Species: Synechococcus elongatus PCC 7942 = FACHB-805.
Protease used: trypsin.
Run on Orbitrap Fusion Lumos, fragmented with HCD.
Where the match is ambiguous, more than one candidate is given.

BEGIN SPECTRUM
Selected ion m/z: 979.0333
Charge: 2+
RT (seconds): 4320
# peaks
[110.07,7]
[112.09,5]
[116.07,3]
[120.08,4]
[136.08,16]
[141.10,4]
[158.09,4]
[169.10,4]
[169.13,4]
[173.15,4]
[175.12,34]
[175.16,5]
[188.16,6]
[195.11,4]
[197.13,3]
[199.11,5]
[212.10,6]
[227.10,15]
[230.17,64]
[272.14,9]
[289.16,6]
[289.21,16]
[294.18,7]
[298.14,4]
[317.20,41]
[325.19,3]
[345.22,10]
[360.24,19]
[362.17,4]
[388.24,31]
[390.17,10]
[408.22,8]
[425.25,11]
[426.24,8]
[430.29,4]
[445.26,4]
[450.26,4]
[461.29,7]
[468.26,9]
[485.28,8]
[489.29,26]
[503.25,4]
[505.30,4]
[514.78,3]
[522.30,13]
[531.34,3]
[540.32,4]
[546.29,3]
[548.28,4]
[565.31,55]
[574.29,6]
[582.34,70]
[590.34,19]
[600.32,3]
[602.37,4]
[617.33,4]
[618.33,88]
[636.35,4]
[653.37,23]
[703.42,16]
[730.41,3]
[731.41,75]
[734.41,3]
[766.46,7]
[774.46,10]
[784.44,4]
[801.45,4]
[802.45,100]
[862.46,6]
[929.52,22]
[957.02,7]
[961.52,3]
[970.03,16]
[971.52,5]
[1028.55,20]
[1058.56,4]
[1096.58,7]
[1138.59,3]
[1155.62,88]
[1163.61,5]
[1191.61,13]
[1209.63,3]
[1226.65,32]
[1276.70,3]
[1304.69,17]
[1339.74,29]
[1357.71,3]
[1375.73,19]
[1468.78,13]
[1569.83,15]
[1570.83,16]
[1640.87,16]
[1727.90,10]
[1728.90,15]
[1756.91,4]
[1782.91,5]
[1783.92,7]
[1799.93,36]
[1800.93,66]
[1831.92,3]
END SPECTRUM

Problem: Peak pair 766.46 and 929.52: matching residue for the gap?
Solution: The interval measures 163.06 and matches tyrosine (Y), residue mass 163.06.

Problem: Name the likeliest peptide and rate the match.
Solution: (+229.16)-SATELAPEYLAPPVNR (0.99)

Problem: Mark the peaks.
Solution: 175.12 y1 +R, 289.16 y2 +N, 485.28 y4 +PV, 582.34 y5 +P, 653.37 y6 +A, 766.46 y7 +L, 929.52 y8 +Y, 1058.56 y9 +E, 1155.62 y10 +P, 1226.65 y11 +A, 1339.74 y12 +L, 1468.78 y13 +E, 1640.87 y15 +AT, 317.20 b1 +(+229.16)-S, 388.24 b2 +A, 489.29 b3 +T, 618.33 b4 +E, 731.41 b5 +L, 802.45 b6 +A, 1028.55 b8 +PE, 1191.61 b9 +Y, 1304.69 b10 +L, 1375.73 b11 +A, 1569.83 b13 +PP, 158.09 y1-NH3, 272.14 y2-NH3, 468.26 y4-NH3, 565.31 y5-NH3, 636.35 y6-NH3, 1138.59 y10-NH3, 1209.63 y11-NH3, 600.32 b4-H2O, 784.44 b6-H2O, 1357.71 b11-H2O, 289.21 a1, 360.24 a2, 461.29 a3, 590.34 a4, 703.42 a5, 774.46 a6, 1163.61 a9, 1276.70 a10, 970.03 p-H2O(2+), 141.10 AP-CO internal, 169.10 AP internal, 169.13 PV-CO internal, 195.11 PP internal, 197.13 PV internal, 199.11 PE-CO internal, 227.10 PE internal, 294.18 PPV internal, 298.14 APE internal, 390.17 PEY internal, 408.22 PPVN internal, 503.25 PEYL internal, 574.29 PEYLA internal, 112.09 R-NH3 immonium, 136.08 Y immonium, 230.17 cleaved tag, 1570.83 b13+i

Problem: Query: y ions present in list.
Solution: y1, y2, y4, y5, y6, y7, y8, y9, y10, y11, y12, y13 and y15.

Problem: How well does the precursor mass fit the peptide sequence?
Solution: Expected m/z 979.0332; deviation +0.1 ppm.